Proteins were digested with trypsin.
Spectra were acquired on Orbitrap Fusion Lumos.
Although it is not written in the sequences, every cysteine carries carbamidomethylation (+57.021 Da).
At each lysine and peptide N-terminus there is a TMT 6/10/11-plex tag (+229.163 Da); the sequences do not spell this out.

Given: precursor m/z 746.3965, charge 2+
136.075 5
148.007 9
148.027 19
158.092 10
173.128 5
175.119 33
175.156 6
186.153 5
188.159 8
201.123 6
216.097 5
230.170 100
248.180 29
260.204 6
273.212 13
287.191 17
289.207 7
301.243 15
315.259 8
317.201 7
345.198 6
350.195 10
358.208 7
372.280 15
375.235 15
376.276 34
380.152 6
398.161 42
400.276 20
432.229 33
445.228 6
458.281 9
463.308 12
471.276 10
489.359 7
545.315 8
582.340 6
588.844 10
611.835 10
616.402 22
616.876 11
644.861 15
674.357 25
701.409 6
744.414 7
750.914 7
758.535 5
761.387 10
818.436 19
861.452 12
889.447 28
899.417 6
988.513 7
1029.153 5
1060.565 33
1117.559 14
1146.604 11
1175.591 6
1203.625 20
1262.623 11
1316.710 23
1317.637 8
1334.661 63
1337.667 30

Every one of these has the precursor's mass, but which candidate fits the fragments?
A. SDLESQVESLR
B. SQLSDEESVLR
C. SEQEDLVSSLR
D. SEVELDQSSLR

A fits best. How many b and y ions does each candidate match? 13 for A, 4 for B, 5 for C and 8 for D.

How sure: high
What each peak is: 158.092 is y(1)-NH3, 175.119 is y(1), 230.170 is tag ion, 289.207 is a(1), 317.201 is b(1), 358.208 is y(3)-NH3, 375.235 is y(3), 432.229 is b(2), 545.315 is b(3), 674.357 is b(4), 761.387 is b(5), 818.436 is y(7), 861.452 is a(6), 889.447 is b(6), 988.513 is b(7), 1060.565 is y(9), 1117.559 is b(8), 1175.591 is y(10)